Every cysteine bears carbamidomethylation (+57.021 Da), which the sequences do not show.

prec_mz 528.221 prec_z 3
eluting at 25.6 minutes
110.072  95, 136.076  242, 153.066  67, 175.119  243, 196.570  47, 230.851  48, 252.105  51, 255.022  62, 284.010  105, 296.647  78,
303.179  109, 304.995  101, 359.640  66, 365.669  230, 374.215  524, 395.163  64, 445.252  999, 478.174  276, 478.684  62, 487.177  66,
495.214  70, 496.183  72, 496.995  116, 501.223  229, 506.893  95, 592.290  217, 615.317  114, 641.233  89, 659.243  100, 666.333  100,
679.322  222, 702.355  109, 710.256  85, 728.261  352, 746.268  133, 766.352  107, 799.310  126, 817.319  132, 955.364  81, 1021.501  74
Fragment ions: y4 (445.252); y3 (374.215); b6-H2O (728.261); b4-H2O (478.174); y1 (175.119); imm Y (136.076); y6 (679.322); y5 (592.290); b6 (746.268); b7 (817.319); b7-H2O (799.310); y7-CH4SO (702.355); y2 (303.179); y7 (766.352); b5 (659.243); imm H (110.072); precursor-CH4SO(3+) (506.893); b5-H2O (641.233); y5(2+) (296.647); b4 (496.183)
What it could be:
1. EDHNYSASSM[+15.9949]AAQR, very high
Mods: oxidation on M10
Formula: C62H95N21O26S
Theoretical neutral mass: 1581.6478 Da
Intensity explained: 70%
Backbone bonds with an ion: 10 of 13
From protein: Forkhead box protein N2 (FOXN2, P32314)
Location: 300-313
Taxon: Homo sapiens
Measured neutral mass: 1581.641 Da
Order taken from the database: E1-N4

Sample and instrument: Sample source (organism): Homo sapiens. Digestion enzyme: trypsin. Method used for fragmentation: HCD.